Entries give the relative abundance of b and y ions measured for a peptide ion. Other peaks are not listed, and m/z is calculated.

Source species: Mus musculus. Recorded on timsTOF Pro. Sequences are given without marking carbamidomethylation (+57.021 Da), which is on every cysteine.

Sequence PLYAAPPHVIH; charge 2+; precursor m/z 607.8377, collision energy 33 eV
374.21, 530 b3
445.24, 248 b4
505.29, 279 y4
516.28, 477 b5
602.34, 265 y5
613.33, 274 b6
699.39, 999 y6
710.39, 199 b7
770.43, 703 y7
841.47, 318 y8
847.45, 225 b8
946.51, 279 b9
1004.53, 300 y9
1059.60, 287 b10

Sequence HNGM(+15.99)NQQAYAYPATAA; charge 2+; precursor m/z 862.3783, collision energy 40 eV
333.18, 265 y4
430.23, 999 y5
456.17, 250 b4
570.21, 219 b5
593.29, 907 y6
664.33, 153 y7
698.27, 224 b6
826.33, 290 b7
827.39, 92 y8
897.36, 494 b8
898.43, 107 y9
1060.43, 107 b9

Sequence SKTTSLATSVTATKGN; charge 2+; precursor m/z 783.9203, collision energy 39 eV
318.18, 522 y3
418.23, 774 b4
419.22, 999 y4
490.26, 738 y5
505.26, 162 b5
591.31, 531 y6
618.35, 702 b6
689.38, 513 b7
690.38, 765 y7
777.41, 459 y8
790.43, 81 b8
877.46, 459 b9
878.46, 720 y9
949.49, 369 y10
976.53, 396 b10
1062.58, 702 y11
1077.58, 720 b11

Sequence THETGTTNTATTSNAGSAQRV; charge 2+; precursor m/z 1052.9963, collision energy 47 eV
469.20, 721 b4
617.34, 791 y6
627.27, 819 b6
728.32, 444 b7
889.45, 527 y9
943.41, 319 b9
1014.45, 958 b10
1091.54, 999 y11

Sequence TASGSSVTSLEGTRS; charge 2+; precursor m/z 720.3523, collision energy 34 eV
404.18, 559 b5
420.22, 193 y4
491.21, 193 b6
549.26, 999 y5
590.28, 285 b7
662.35, 210 y6
749.38, 381 y7
778.36, 285 b9
850.43, 430 y8
949.49, 242 y9
1036.53, 392 y10